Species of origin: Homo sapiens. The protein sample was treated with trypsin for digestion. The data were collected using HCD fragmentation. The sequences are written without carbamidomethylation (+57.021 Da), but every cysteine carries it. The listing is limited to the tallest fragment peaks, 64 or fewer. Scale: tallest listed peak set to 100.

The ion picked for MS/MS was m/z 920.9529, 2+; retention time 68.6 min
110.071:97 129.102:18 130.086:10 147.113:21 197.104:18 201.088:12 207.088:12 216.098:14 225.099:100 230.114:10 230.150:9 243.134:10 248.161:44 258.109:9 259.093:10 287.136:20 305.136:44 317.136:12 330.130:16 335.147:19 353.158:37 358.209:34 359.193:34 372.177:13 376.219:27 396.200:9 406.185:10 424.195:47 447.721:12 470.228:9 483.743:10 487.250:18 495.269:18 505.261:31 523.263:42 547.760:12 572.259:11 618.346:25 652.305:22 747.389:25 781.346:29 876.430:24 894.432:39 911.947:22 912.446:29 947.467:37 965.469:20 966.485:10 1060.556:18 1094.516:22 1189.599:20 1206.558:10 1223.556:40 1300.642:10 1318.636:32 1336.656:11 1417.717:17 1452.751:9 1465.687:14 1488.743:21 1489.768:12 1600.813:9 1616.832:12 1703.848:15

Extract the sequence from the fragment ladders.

Precursor neutral mass is 1839.891 Da (m/z 920.9529, charge state 2+).

y series, read from the C-terminus, starting from water plus a proton (19.018):
y1 147.113: +128.095 = K
y2 248.161: +101.048 = T
y3 376.219: +128.058 = Q
y4 505.261: +129.042 = E
y5 618.346: +113.085 = L/I
y6 747.389: +129.043 = tentatively E
y7 876.430: +129.041 = E
y8 947.467: +71.037 = A
y9 1060.556: +113.089 = L/I
y10 1189.599: +129.043 = E
y11 1318.636: +129.037 = E
y12 1417.717: +99.081 = V
y13 1488.743: +71.026 = A
y15 1703.848: +215.105 = a mass that would fit N + T, or Q + S
Between the last y ion and the whole peptide (MH+): 137.05 = H

b fragments, read from the N-terminus, starting with one proton (1.007):
b2 225.099: +224.092 = a mass that would fit H + S
b3 353.158: +128.059 = Q
b4 424.195: +71.037 = A
b5 523.263: +99.068 = V
b6 652.305: +129.042 = E
b7 781.346: +129.041 = E
b8 894.432: +113.086 = L/I
b9 965.469: +71.037 = A
b10 1094.516: +129.047 = E
b11 1223.556: +129.040 = tentatively E
b12 1336.656: +113.100 = L/I
b13 1465.687: +129.031 = E
Subtracting water and the last b ion from MH+: 357.20 = residues not identified by this step

The complement of y 1703.848 lies 87.04 from b 225.099: S

These steps get as far as HSQAVEELAE[gap 129.040]LEQTK, leaving the gaps open. L is written for L/I.

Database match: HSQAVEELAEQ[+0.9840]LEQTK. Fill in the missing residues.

The gap of 129.040 is Q[+0.9840], calculated 129.043.
The whole peptide comes to 1839.885 Da, against 1839.891 measured.

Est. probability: 0.99
Ion assignments:
225.099 b2
110.071 Imm-H
424.195 b4
248.161 y2
523.263 b5
1223.556 b11
894.432 b8
353.158 b3
947.467 y8
358.209 y3-H2O
359.193 y3-NH3
1318.636 y11
505.261 y4
781.346 b7
912.446 prec-NH3++
376.219 y3
747.389 y6
618.346 y5
876.430 y7
652.305 b6
1094.516 b10
911.947 prec-H2O++
147.113 y1
1488.743 y13
965.469 b9
287.136 SQA internal
1189.599 y10
335.147 b3-H2O
1060.556 y9
495.269 a5
197.104 a2
487.250 y4-H2O
129.102 y1-H2O
1417.717 y12
330.130 AEQ[+0.9840] internal
1703.848 y15
216.098 SQ internal
1465.687 b13
372.177 EEL internal
447.721 b8++
547.760 b10++
207.088 b2-H2O
201.088 AE internal
1336.656 b12
243.134 EL internal
1300.642 y11-H2O
259.093 EE internal
406.185 b4-H2O
130.086 y1-NH3
230.114 QT internal
230.150 y2-H2O
396.200 a4
258.109 EQ internal